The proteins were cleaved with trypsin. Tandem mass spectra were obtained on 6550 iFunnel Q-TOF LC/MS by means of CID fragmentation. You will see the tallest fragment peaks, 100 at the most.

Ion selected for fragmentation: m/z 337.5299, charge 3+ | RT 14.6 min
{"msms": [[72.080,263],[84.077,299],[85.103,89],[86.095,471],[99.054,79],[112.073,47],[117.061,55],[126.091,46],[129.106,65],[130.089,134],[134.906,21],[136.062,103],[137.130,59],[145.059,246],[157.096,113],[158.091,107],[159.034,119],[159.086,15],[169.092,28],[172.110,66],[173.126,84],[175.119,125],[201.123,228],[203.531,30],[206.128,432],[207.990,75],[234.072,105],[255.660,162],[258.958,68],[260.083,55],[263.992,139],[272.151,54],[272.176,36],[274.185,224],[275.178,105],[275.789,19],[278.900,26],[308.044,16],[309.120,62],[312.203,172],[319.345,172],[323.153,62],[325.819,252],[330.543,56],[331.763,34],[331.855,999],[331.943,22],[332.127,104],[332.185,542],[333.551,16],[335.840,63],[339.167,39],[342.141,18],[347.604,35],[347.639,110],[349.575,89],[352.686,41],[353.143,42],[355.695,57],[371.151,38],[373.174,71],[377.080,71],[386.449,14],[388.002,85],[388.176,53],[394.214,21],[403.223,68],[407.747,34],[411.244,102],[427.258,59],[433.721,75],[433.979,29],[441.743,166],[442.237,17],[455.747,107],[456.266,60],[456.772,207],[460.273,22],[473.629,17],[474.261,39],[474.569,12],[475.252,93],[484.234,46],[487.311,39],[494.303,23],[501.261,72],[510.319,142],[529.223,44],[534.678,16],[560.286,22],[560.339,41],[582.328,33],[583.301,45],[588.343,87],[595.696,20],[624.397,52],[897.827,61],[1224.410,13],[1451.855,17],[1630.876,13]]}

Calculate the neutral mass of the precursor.
Result 1009.568 Da; calc: (m/z − 1.00728) × 3.

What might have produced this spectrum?
#1 KGSDLVHVR [99%]

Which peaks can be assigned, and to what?
y1 +R at 175.119, y2 +V at 274.185, y3 +H at 411.244, y3^2 at 206.128, y4 +V at 510.319, y4^2 at 255.660, y5^2 +L at 312.203, y8^2 +GSD at 441.743, b4 at 388.176, b5 +L at 501.261, y1-NH3 at 158.091, y3-NH3 at 394.214, b4-NH3 at 371.151, b5-NH3 at 484.234, b6-H2O at 582.328, b6-NH3 at 583.301, p-NH3^3 at 331.855, V immonium at 72.080, L/I immonium at 86.095

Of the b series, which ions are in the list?
b4 and b5.